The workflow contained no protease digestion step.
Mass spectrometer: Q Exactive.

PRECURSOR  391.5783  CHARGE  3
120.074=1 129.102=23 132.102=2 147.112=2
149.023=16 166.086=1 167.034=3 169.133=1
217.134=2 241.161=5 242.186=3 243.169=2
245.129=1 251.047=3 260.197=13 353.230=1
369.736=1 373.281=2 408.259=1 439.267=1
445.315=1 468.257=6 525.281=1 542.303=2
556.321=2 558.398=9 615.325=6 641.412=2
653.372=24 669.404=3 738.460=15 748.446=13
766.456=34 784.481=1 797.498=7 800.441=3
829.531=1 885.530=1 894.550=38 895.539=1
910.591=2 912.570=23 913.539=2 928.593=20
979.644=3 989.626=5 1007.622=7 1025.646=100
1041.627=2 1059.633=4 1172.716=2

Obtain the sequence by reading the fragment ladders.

Precursor record: m/z 391.5783 | charge 3+ | neutral mass 1171.713 Da.

y ions, from the C-terminus, starting at water plus a proton (19.018):
y1 132.102: +113.084 = L/I
y2 260.197: +128.095 = K
y3 373.281: +113.084 = L/I
y5 558.398: +185.117 = a gap (could be G + K, in either order)
y7 829.531: +271.133 = a gap (could be D + R, in either order)
y8 928.593: +99.062 = V
y9 1025.646: +97.053 = P
Interval from the last y ion to the full peptide (MH+): 147.07 = F

For the b series, read from the N-terminus and start from a proton (1.007):
b2 245.129: +244.122 = a gap (could be F + P, or L/I + M, in either order)
b 615.325: +370.196 = a gap, not read here
b 800.441: +185.116 = a gap (could be G + K, in either order)
b 1041.627: +241.186 = a gap (could be K + L/I, in either order)
The gap from the last b ion to the whole peptide (MH+, less water) is 113.08, which corresponds to L/I

What the steps support is FPV[gap 271.133][gap 185.116]LKL; they leave the rest open. Read L as L or I.

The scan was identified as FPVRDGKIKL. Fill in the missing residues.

- RD: calculated 271.128, observed 271.133
- GK: calculated 185.116, observed 185.116
Total: 1171.708 Da calculated, 1171.713 Da from the precursor.

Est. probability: 0.99
Annotated peaks:
- y1, 132.102
- a2, 217.134
- y2-H2O, 242.186
- y2-NH3, 243.169
- b2, 245.129
- y2, 260.197
- int PVR, 353.230
- y3, 373.281
- int PVRD, 468.257
- int PVRDG, 525.281
- y5, 558.398
- b5, 615.325
- int PVRDGK, 653.372
- b7, 800.441
- y7, 829.531
- y8-H2O, 910.591
- y8, 928.593
- y9, 1025.646
- b9, 1041.627
- parent, 1172.716